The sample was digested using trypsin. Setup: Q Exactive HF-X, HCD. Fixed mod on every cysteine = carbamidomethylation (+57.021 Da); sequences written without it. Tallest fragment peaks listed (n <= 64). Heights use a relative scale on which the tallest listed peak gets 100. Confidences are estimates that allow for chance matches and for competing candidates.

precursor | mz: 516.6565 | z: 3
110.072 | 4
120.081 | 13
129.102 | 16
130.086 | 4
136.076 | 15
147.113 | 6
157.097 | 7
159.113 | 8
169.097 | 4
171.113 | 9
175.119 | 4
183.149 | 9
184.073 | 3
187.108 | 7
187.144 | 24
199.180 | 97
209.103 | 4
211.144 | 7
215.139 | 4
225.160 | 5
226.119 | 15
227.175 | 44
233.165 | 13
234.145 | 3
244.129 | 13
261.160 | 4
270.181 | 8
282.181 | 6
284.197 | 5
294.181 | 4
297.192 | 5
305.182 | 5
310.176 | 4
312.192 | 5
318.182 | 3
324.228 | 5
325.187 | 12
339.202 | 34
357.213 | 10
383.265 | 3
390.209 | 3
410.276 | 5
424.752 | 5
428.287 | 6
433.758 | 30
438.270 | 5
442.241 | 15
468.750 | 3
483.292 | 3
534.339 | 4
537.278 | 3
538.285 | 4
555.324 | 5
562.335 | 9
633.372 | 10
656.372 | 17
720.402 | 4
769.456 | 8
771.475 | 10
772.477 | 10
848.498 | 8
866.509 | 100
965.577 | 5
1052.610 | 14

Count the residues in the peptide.
It contains 15 residues.

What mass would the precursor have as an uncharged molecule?
It comes to 1546.948 Da, via (m/z − 1.00728) × 3.

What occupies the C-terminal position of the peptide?
Residue: lysine (K).

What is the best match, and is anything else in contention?
IILGVSVPLTLHASK 0.99

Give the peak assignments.
- y1, 147.113
- y2, 234.145
- y3, 305.182
- y4, 442.241
- y5, 555.324
- y6, 656.372
- y7, 769.456
- y8, 866.509
- y8^2, 433.758
- y9, 965.577
- y9^2, 483.292
- y10, 1052.610
- b2, 227.175
- y1-18, 129.102
- y1-17, 130.086
- y8-18, 848.498
- y8-18^2, 424.752
- a2, 199.180
- internal-GV, 157.097
- internal-VS-28, 159.113
- internal-VS-18, 169.097
- internal-LG, 171.113
- internal-PL-28, 183.149
- internal-VS, 187.108
- internal-LT-28, 187.144
- internal-HA, 209.103
- internal-PL, 211.144
- internal-LT, 215.139
- internal-GVS-18, 226.119
- internal-GVS, 244.129
- internal-LGV, 270.181
- internal-ILG, 284.197
- internal-PLT-18, 294.181
- internal-PLT, 312.192
- internal-LGVS, 357.213
- internal-ILGV, 383.265
- internal-PLTLH, 562.335
- internal-PLTLHA, 633.372
- immonium H, 110.072

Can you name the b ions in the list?
b2.

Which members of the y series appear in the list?
y1, y2, y3, y4, y5, y6, y7, y8, y9 and y10.